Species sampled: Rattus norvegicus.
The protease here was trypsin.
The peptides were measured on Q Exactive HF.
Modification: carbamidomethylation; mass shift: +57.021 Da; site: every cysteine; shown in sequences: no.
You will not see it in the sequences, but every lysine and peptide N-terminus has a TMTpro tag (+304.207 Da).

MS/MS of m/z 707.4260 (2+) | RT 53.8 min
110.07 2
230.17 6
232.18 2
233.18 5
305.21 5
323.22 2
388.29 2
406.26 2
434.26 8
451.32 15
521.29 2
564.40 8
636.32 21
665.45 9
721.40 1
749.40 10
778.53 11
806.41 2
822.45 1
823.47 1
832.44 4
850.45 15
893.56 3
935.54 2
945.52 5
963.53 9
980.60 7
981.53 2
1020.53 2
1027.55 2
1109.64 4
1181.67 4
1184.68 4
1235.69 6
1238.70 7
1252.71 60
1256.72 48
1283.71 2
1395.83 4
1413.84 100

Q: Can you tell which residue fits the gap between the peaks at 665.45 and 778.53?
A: A residue mass of 113.08, that of leucine or isoleucine (L/I), matches the observed gap of 113.08.

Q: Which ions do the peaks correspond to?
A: y1 +K (451.32), y2 +L (564.40), y3 +T (665.45), y4 +L (778.53), y5 +D (893.56), y6 +S (980.60), b1 +E (434.26), b2 +S (521.29), b3 +D (636.32), b4 +L (749.40), b5 +T (850.45), b6 +L (963.53), b5-H2O (832.44), b6-H2O (945.52), a1 (406.26), a4 (721.40), a5 (822.45), a6 (935.54), precursor (1413.84), tag ion (305.21)

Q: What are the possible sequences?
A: ESDLTLK
Probability correct: 99%